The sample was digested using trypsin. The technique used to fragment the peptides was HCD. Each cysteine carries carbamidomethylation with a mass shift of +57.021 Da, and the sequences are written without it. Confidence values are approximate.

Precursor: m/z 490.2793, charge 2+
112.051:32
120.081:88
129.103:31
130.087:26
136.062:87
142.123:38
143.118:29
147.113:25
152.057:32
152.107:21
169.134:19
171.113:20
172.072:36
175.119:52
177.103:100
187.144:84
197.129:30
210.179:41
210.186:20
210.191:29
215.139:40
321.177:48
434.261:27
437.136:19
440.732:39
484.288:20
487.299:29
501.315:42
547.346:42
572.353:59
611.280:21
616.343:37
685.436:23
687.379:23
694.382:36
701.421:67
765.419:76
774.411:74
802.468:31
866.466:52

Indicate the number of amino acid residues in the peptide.
A total of 9 residues.

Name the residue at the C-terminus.
It is lysine (K).

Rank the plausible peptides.
LTAM(+15.99)LISSK
Confidence: 99%

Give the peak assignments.
y1-H2O 129.103
y1-NH3 130.087
y1 147.113
a2 187.144
b2-H2O 197.129
b2 215.139
y3 321.177
y4 434.261
y5 547.346
y6 694.382
y7-CH4SO 701.421
y7 765.419
y8-CH4SO 802.468
y8 866.466
Probably co-isolated: GFSAEQIAR (2+), giving y1 175.119, y4 487.299, y5 616.343, y6 687.379, y7 774.411